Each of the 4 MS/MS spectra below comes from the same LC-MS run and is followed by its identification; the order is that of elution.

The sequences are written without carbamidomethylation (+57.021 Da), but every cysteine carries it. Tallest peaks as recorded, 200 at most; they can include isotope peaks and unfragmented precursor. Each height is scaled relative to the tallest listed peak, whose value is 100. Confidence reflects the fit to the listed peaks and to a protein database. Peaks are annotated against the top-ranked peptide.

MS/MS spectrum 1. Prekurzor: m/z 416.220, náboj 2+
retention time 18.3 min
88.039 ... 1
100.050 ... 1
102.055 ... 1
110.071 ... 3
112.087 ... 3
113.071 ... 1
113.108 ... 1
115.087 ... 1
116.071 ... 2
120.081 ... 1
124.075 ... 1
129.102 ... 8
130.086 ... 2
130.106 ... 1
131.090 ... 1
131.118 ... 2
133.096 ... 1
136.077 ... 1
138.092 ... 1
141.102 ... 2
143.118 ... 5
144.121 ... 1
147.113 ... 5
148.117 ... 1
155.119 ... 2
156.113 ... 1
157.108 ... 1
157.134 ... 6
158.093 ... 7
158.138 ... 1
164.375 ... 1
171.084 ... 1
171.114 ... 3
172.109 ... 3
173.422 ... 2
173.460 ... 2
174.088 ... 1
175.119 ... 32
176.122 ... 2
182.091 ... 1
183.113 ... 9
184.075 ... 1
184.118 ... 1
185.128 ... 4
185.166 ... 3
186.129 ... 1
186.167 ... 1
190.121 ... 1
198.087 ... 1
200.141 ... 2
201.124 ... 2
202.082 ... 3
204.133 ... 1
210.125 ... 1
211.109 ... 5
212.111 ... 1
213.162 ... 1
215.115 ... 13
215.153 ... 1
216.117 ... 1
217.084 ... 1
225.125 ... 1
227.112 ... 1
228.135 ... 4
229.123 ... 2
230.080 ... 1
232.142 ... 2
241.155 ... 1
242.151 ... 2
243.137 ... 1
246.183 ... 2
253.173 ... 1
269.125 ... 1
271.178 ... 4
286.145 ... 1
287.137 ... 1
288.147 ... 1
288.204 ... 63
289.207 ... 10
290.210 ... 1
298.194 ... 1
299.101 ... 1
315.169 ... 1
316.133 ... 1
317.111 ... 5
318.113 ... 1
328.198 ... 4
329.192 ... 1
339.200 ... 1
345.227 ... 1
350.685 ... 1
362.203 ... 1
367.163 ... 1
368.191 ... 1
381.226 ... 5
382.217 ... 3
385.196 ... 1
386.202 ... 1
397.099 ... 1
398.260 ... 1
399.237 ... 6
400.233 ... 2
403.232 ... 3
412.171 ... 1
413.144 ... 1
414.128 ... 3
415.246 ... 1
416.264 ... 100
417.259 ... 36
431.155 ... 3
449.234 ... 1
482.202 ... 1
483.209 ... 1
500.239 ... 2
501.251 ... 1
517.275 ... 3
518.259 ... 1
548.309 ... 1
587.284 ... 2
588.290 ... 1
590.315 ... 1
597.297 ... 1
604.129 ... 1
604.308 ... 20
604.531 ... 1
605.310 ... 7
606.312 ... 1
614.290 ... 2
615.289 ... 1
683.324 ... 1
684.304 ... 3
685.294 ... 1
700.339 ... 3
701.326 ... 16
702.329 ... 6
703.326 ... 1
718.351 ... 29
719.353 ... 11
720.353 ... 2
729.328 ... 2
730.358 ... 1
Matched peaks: 175.12 [y1+], 288.20 [y2+], 403.23 [y3+], 517.28 [y4+], 604.31 [y5+], 718.35 [y6+], 228.14 [b2+], 315.17 [b3+], 157.11 [y1-H2O+], 158.09 [y1-NH3+], 271.18 [y2-NH3+], 386.20 [y3-NH3+], 587.28 [y5-NH3+], 700.34 [y6-H2O+], 701.33 [y6-NH3+], 210.13 [b2-H2O+], 211.11 [b2-NH3+], 200.14 [a2+], 174.09 [int(NS-CO)], 202.08 [int(NS)], 230.08 [int(ND)], 299.10 [int(SND-H2O)], 317.11 [int(SND)], 431.16 [int(NSND)], 88.04 [immonium D], 112.09 [immonium R-NH3], 176.12 [y1+ M+1], 212.11 [b2-NH3+ M+1], 289.21 [y2+ M+1], 290.21 [y2+ M+2], 318.11 [int(SND) M+1], 588.29 [y5-NH3+ M+1], 605.31 [y5+ M+1], 606.31 [y5+ M+2], 702.33 [y6-NH3+ M+1], 703.33 [y6-NH3+ M+2], 719.35 [y6+ M+1], 720.35 [y6+ M+2]
Interpretation: INSNDIR
P(correct): 0.99
Calculated mass: 830.4246 Da
Bonds covered: 6 of 6
Protein: ATPase, AAA family (spoVK, D5RFJ7)
Species: Fusobacterium nucleatum
Order not shown by the fragments: none

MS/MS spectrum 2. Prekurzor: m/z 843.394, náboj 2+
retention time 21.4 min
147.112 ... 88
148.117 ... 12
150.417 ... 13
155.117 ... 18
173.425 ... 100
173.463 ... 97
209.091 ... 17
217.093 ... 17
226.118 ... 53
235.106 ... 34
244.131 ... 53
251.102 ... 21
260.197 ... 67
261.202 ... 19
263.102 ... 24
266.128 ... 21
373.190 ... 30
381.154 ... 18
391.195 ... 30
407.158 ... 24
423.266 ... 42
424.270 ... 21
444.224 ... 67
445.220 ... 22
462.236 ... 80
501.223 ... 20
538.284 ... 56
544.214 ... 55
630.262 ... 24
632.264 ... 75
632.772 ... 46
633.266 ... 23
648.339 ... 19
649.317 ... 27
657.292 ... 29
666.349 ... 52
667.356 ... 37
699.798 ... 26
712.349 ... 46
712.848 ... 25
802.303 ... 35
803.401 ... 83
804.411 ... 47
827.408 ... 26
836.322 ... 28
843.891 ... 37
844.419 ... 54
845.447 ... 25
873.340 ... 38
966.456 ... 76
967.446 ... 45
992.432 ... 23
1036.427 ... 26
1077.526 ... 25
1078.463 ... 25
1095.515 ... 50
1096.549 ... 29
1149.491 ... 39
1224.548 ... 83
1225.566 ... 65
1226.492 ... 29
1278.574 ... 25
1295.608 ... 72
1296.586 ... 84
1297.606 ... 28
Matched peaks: 147.11 [y1+], 260.20 [y2+], 423.27 [y3+], 538.28 [y4+], 666.35 [y5+], 803.40 [y6+], 966.46 [y7+], 1095.52 [y8+], 1224.55 [y9+], 1295.61 [y10+], 712.35 [y11++], 263.10 [b2+], 391.20 [b3+], 462.24 [b4+], 632.26 [b10++], 648.34 [y5-H2O+], 649.32 [y5-NH3+], 1078.46 [y8-NH3+], 1278.57 [y10-NH3+], 373.19 [b3-H2O+], 444.22 [b4-H2O+], 235.11 [a2+], 244.13 [int(DK)], 381.15 [int(HQD)], 407.16 [int(QDY)], 544.21 [int(YHQD)], 148.12 [y1+ M+1], 261.20 [y2+ M+1], 424.27 [y3+ M+1], 632.77 [b10++ M+1], 667.36 [y5+ M+1], 712.85 [y11++ M+1], 804.41 [y6+ M+1]
Interpretation: FDKAEEYHQDYLK
P(correct): 0.99
Calculated mass: 1684.7733 Da
Bonds covered: 11 of 12
Protein: Multifunctional fusion protein (msrB, D5RDT2)
Species: Fusobacterium nucleatum
Order not shown by the fragments: F1-D2

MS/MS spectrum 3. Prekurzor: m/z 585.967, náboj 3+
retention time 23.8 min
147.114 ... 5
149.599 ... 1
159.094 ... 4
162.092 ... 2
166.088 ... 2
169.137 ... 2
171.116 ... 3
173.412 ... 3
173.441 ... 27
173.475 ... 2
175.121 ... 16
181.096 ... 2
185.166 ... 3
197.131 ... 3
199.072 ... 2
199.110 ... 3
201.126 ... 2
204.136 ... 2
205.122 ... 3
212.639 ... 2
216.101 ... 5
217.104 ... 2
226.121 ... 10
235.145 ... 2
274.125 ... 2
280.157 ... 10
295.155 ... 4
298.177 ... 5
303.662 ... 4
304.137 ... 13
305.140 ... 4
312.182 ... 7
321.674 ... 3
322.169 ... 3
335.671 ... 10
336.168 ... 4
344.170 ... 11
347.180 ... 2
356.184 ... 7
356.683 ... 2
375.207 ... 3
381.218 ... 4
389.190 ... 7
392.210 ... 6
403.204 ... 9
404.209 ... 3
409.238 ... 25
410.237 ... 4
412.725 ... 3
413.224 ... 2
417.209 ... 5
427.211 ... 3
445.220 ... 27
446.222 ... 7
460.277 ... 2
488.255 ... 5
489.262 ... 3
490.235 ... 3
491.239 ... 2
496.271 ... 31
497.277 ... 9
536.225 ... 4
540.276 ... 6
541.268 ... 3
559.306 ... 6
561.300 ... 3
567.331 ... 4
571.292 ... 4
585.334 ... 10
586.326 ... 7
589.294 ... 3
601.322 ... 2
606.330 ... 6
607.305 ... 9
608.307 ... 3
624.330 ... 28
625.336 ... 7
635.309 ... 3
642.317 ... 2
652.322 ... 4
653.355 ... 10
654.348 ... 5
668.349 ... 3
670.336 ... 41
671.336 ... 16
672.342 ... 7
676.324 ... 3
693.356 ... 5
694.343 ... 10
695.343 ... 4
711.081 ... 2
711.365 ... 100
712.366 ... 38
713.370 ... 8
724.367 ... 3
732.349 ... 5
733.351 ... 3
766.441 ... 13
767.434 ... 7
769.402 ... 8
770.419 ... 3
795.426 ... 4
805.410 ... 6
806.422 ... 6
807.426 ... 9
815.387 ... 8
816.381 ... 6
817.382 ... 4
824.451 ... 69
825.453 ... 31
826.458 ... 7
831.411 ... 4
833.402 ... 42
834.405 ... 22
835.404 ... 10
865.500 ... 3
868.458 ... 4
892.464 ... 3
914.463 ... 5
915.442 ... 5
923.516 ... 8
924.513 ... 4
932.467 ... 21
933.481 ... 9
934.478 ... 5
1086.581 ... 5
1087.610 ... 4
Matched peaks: 175.12 [y1+], 312.18 [y2+], 409.24 [y3+], 205.12 [y3++], 496.27 [y4+], 624.33 [y5+], 711.37 [y6+], 356.18 [y6++], 824.45 [y7+], 412.73 [y7++], 923.52 [y8+], 1086.58 [y9+], 199.11 [b2+], 298.18 [b3+], 445.22 [b4+], 670.34 [b6+], 833.40 [b7+], 932.47 [b8+], 295.16 [y2-NH3+], 392.21 [y3-NH3+], 606.33 [y5-H2O+], 607.31 [y5-NH3+], 303.66 [y5-H2O++], 693.36 [y6-H2O+], 694.34 [y6-NH3+], 347.18 [y6-H2O++], 807.43 [y7-NH3+], 181.10 [b2-H2O+], 381.22 [b4-CH4SO+], 427.21 [b4-H2O+], 652.32 [b6-H2O+], 769.40 [b7-CH4SO+], 815.39 [b7-H2O+], 816.38 [b7-NH3+], 914.46 [b8-H2O+], 915.44 [b8-NH3+], 171.12 [a2+], 169.14 [int(PV-CO)], 197.13 [int(PV)], 201.13 [int(IS)], 216.10 [int(SQ)], 226.12 [int(PQ)], 344.17 [int(PVM[Oxidation])], 389.19 [int(PQY)], 488.26 [int(PQYV)], 536.23 [int(M[Oxidation]PQY)], 732.35 [int(PVM[Oxidation]PQY)], 356.68 [y6++ M+1], 410.24 [y3+ M+1], 413.22 [y7++ M+1], 446.22 [b4+ M+1], 497.28 [y4+ M+1], 608.31 [y5-NH3+ M+1], 625.34 [y5+ M+1], 671.34 [b6+ M+1], 672.34 [b6+ M+2], 695.34 [y6-NH3+ M+1], 712.37 [y6+ M+1], 713.37 [y6+ M+2], 733.35 [int(PVM[Oxidation]PQY) M+1], 817.38 [b7-NH3+ M+1], 825.45 [y7+ M+1], 826.46 [y7+ M+2], 834.41 [b7+ M+1], 835.40 [b7+ M+2], 924.51 [y8+ M+1]
Interpretation: TPVM[Oxidation]PQYVISQSPHR
P(correct): 0.99
Calculated mass: 1754.8774 Da
Bonds covered: 12 of 14
Protein: L-lysine 2,3-aminomutase (kamA, Q8RHX4)
Species: Fusobacterium nucleatum
Order not shown by the fragments: T1-P2, P5-Q6

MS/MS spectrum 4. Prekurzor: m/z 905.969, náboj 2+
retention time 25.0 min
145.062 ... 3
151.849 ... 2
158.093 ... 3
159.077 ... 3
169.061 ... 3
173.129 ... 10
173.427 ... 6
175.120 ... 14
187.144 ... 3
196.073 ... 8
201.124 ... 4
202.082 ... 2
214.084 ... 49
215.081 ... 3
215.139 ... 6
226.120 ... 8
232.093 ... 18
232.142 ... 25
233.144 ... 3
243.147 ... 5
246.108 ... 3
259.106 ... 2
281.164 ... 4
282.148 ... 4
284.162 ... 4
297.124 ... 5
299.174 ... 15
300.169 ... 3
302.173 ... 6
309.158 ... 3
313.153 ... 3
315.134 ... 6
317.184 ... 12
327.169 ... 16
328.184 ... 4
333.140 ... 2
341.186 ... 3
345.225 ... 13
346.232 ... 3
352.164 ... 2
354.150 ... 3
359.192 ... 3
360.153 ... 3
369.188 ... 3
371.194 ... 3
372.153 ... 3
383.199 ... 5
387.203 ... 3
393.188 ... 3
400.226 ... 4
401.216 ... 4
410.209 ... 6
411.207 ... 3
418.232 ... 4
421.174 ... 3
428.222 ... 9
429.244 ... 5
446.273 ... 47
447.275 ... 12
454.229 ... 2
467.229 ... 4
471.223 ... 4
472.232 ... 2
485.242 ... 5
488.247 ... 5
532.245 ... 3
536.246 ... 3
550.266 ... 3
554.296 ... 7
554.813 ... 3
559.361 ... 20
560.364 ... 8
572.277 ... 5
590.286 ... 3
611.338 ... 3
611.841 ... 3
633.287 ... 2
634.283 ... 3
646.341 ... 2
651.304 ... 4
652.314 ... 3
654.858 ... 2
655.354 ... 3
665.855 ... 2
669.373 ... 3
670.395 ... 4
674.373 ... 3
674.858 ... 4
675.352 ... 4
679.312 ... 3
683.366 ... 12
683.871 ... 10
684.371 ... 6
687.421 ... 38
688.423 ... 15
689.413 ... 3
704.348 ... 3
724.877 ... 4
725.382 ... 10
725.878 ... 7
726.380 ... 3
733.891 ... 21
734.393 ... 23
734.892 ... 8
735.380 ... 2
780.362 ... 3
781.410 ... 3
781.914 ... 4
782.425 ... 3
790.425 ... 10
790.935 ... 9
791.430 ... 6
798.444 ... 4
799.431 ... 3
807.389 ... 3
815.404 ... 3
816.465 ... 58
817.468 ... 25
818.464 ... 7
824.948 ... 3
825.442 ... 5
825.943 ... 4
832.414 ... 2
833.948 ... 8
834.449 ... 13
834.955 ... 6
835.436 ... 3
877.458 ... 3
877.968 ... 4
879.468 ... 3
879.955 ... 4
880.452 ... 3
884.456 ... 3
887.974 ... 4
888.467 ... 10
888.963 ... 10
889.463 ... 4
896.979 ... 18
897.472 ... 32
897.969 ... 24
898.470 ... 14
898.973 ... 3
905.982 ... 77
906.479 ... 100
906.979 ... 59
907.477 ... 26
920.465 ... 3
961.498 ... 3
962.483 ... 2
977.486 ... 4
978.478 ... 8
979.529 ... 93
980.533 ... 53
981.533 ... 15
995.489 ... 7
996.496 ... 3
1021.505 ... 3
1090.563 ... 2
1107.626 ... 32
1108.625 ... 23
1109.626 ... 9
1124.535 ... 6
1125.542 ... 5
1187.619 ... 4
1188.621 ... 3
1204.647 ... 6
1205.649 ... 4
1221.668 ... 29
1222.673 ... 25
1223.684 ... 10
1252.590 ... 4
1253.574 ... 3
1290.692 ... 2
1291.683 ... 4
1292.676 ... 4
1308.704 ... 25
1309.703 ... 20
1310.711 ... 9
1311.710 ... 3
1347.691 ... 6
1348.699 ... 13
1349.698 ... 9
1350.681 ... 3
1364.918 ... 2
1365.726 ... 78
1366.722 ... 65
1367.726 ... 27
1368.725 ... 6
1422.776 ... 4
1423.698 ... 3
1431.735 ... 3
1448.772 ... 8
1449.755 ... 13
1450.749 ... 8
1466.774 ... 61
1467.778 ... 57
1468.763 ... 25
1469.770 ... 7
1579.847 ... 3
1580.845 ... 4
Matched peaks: 175.12 [y1+], 232.14 [y2+], 345.23 [y3+], 446.27 [y4+], 559.36 [y5+], 687.42 [y6+], 816.47 [y7+], 979.53 [y8+], 1107.63 [y9+], 1221.67 [y10+], 611.34 [y10++], 1308.70 [y11+], 654.86 [y11++], 1365.73 [y12+], 683.37 [y12++], 1466.77 [y13+], 733.89 [y13++], 1579.85 [y14+], 790.43 [y14++], 833.95 [y15++], 877.46 [y16++], 145.06 [b2+], 232.09 [b3+], 590.29 [b7+], 832.41 [b9+], 995.49 [b10+], 1124.54 [b11+], 1252.59 [b12+], 158.09 [y1-NH3+], 429.24 [y4-NH3+], 670.40 [y6-NH3+], 798.44 [y7-H2O+], 799.43 [y7-NH3+], 1204.65 [y10-NH3+], 1290.69 [y11-H2O+], 1291.68 [y11-NH3+], 646.34 [y11-NH3++], 1348.70 [y12-NH3+], 674.86 [y12-NH3++], 1448.77 [y13-H2O+], 1449.76 [y13-NH3+], 724.88 [y13-H2O++], 725.38 [y13-NH3++], 781.91 [y14-NH3++], 824.95 [y15-H2O++], 825.44 [y15-NH3++], 214.08 [b3-H2O+], 327.17 [b4-H2O+], 428.22 [b5-H2O+], 485.24 [b6-H2O+], 572.28 [b7-H2O+], 815.40 [b9-NH3+], 977.49 [b10-H2O+], 781.41 [b15-H2O++], 896.98 [prec-H2O++], 897.47 [prec-NH3++], 905.98 [prec++], 159.08 [int(TG)], 173.13 [int(SL-CO)], 187.14 [int(LT-CO)], 201.12 [int(SL)], 202.08 [int(SN)], 215.14 [int(LT)], 243.15 [int(NK)], 246.11 [int(TGS)], 259.11 [int(GSN)], 284.16 [int(SLT-H2O)], 302.17 [int(SLT)], 359.19 [int(SLTG)], 360.15 [int(TGSN)], 371.19 [int(EQI)], 387.20 [int(GSNK)], 421.17 [int(YEQ)], 233.14 [y2+ M+1], 346.23 [y3+ M+1], 447.28 [y4+ M+1], 560.36 [y5+ M+1], 611.84 [y10++ M+1], 683.87 [y12++ M+1], 684.37 [y12++ M+2], 688.42 [y6+ M+1], 725.88 [y13-NH3++ M+1], 726.38 [y13-NH3++ M+2], 734.39 [y13++ M+1], 734.89 [y13++ M+2], 817.47 [y7+ M+1], 818.46 [y7+ M+2], 825.94 [y15-NH3++ M+1], 834.45 [y15++ M+1], 834.96 [y15++ M+2], 897.97 [prec-NH3++ M+1], 898.47 [prec-NH3++ M+2], 898.97 [prec-NH3++ M+3], 906.48 [prec++ M+1], 906.98 [prec++ M+2], 907.48 [prec++ M+3], 980.53 [y8+ M+1], 981.53 [y8+ M+2], 996.50 [b10+ M+1], 1108.63 [y9+ M+1], 1109.63 [y9+ M+2], 1125.54 [b11+ M+1], 1205.65 [y10-NH3+ M+1], 1222.67 [y10+ M+1], 1223.68 [y10+ M+2], 1292.68 [y11-NH3+ M+1], 1309.70 [y11+ M+1], 1310.71 [y11+ M+2], 1311.71 [y11+ M+3], 1349.70 [y12-NH3+ M+1], 1366.72 [y12+ M+1], 1367.73 [y12+ M+2], 1368.73 [y12+ M+3], 1450.75 [y13-NH3+ M+1], 1467.78 [y13+ M+1], 1580.85 [y14+ M+1]
Interpretation: GSSLTGSNKYEQITLGR
P(correct): 0.99
Calculated mass: 1809.9221 Da
Bonds covered: 16 of 16
Protein: Outer membrane protein transport protein, Ompp1/FadL/TodX family (HMPREF0397_0080, D5RA45)
Species: Fusobacterium nucleatum
Order not shown by the fragments: none

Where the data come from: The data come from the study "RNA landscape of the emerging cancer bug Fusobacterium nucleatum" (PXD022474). Sample source (organism): Fusobacterium nucleatum subsp. nucleatum ATCC 23726. Proteins alkylated, acetone precipitated and trypsin digested; peptides desalted and analysed by nano LC-MS/MS on an Orbitrap Fusion with PicoView ion source. Recorded for this sample: strain: ATCC 23726. Proteins were cut into peptides with trypsin. These are HCD spectra acquired on Orbitrap Fusion.